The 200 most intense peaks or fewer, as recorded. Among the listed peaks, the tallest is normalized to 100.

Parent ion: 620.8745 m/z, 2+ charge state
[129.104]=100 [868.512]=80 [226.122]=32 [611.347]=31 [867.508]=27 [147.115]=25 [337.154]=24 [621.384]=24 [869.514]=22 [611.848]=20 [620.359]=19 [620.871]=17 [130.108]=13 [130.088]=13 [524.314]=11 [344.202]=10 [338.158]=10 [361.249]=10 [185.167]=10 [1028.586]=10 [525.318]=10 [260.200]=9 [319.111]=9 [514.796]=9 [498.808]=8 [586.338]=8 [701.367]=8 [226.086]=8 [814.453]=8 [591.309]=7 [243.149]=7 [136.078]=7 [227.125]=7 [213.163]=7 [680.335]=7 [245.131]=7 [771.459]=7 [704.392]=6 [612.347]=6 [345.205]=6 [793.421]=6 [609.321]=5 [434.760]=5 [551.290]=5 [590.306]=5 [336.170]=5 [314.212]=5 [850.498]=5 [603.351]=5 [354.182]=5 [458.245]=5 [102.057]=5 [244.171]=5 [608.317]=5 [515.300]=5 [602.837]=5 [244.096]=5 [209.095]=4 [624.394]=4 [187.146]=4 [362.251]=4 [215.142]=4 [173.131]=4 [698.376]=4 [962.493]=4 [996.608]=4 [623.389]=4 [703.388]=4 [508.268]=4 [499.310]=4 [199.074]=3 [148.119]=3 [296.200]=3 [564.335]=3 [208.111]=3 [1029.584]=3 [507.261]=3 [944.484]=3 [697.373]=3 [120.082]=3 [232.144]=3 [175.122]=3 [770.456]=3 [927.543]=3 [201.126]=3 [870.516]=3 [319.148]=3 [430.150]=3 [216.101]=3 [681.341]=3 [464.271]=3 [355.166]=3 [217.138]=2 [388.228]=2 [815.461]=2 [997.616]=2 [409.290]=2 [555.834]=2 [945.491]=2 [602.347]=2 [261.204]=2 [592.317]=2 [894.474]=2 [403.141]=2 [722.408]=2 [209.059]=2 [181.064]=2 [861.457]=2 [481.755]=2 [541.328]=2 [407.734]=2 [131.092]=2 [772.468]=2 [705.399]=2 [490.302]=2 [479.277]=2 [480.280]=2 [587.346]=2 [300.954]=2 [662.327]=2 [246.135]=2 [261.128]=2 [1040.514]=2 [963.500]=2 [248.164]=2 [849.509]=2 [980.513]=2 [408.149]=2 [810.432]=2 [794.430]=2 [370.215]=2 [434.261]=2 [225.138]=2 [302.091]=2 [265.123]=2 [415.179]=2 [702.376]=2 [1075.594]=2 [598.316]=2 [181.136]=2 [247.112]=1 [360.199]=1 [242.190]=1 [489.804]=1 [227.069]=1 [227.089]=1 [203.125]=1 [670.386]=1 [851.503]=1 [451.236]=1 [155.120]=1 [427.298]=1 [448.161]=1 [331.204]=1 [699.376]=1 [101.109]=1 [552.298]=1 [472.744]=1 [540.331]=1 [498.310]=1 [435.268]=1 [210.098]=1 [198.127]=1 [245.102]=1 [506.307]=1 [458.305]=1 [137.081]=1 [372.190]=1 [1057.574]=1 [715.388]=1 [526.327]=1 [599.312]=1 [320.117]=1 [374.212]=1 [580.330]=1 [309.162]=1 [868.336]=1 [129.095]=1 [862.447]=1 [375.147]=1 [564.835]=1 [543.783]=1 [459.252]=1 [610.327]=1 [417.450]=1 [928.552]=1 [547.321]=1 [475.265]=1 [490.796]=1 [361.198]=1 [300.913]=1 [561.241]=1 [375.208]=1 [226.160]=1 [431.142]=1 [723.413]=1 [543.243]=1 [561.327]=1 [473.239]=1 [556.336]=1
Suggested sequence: IVTLLDKPEGR, uncertain, 45%; alternatively LVTLLDKPEGR, uncertain, 45%
Mass alone cannot separate the I and L versions.
Matched peaks, assuming the first:
ion	m/z
y1	175.122
y2	232.144
y4	458.245
y5	586.338
y6	701.367
y7	814.453
y7^2	407.734
y8	927.543
y8^2	464.271
y9	1028.586
y9^2	514.796
y10^2	564.335
b2	213.163
b3	314.212
b4	427.298
b3-H2O	296.200
b4-H2O	409.290
a2	185.167
parent^2	620.871
imm(K)	101.109
imm(E)	102.057
y4+i	459.252
y9^2+i	515.300
y10^2+i	564.835
y5+i	587.346
y6+i	702.376
y7+i	815.461
y8+i	928.552
y9+i	1029.584

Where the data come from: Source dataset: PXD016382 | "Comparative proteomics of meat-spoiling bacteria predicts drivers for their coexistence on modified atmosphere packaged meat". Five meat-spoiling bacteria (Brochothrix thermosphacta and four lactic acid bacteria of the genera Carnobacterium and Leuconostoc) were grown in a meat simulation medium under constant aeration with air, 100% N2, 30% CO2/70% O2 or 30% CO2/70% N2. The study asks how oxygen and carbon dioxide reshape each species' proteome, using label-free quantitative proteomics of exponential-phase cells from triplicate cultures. Sample conditions: material: bacterial cells; medium: meat simulation medium; time: exponential growth phase. The protease used was trypsin. The instrument was Q Exactive HF-X, and the fragmentation method was HCD.